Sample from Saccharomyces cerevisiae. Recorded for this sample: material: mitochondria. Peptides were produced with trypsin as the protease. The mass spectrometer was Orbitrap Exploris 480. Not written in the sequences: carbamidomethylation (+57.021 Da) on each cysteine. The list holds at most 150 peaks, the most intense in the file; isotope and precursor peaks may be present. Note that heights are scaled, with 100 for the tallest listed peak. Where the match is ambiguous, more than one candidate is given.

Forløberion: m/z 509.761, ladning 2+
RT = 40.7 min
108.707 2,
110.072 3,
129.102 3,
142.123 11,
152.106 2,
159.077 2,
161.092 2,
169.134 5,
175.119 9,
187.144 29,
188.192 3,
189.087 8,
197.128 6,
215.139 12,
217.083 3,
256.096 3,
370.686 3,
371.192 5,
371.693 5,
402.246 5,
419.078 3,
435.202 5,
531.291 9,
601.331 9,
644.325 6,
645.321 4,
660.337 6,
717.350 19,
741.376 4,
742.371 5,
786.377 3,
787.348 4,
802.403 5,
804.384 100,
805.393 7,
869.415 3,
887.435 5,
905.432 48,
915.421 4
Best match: ITSGQ(+0.98)ELNR
Probability correct: 99%
Modifications: deamidation on Q5 | Chemical formula: C41H71N13O17 | Calculated mass: 1017.5091 Da | Bond coverage: 7 of 8 | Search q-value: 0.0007 | Protein: Mitochondrial GTP/GDP carrier protein 1 (GGC1, P38988) | Position in protein: 45-53 | Taxon: Saccharomyces cerevisiae | Measured neutral mass: 1017.507 Da
Peak labels: 175.119 (y1) | 402.246 (y3) | 531.291 (y4) | 660.337 (y5) | 717.350 (y6) | 804.384 (y7) | 905.432 (y8) | 215.139 (b2) | 786.377 (y7-H2O) | 197.128 (b2-H2O) | 187.144 (a2) | 161.092 (int. TS-CO) | 189.087 (int. TS) | 805.393 (y7 isotope)